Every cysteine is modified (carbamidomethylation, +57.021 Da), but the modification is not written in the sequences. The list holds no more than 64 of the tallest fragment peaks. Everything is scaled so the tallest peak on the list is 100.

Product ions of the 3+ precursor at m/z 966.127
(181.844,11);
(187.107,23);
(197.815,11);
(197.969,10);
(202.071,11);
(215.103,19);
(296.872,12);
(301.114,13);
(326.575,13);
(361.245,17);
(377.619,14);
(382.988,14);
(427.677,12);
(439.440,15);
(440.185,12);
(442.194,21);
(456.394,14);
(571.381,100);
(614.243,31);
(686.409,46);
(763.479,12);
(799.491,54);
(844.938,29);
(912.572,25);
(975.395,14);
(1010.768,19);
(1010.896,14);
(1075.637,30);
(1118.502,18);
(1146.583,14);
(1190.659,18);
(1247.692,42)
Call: DVSQGSASSSSSQPSEQGDYIIDPITLK (90%)
Elemental formula: C121H194N32O50 | Intensity explained: 68% | Cleavages seen: 10 of 27 | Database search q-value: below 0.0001 | Protein match: Serine-threonine rich protein (CTHT_0037230, G0S7W5) | Location: 165-192 | Precursor neutral mass: 2895.359 Da
Peaks accounted for:
187.107	a2
215.103	b2
301.114	QGD internal
361.245	y3
442.194	QPSE internal
571.381	y5
614.243	PSEQGD internal
686.409	y6
799.491	y7
844.938	y15++
912.572	y8
975.395	b11-H2O
1075.637	y9
1190.659	y10
1247.692	y11

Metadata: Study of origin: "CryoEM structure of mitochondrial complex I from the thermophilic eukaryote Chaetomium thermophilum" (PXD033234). organism=Thermochaetoides thermophila. Purified complex I reduced with TCEP, alkylated with IAA, digested on S-Trap, C18 desalted; nanoLC on 50 cm C18 column, 45 min gradient, Orbitrap Fusion Lumos data-dependent HCD. Proteins were cut into peptides with trypsin. Spectra were recorded on Orbitrap Fusion Lumos using HCD fragmentation.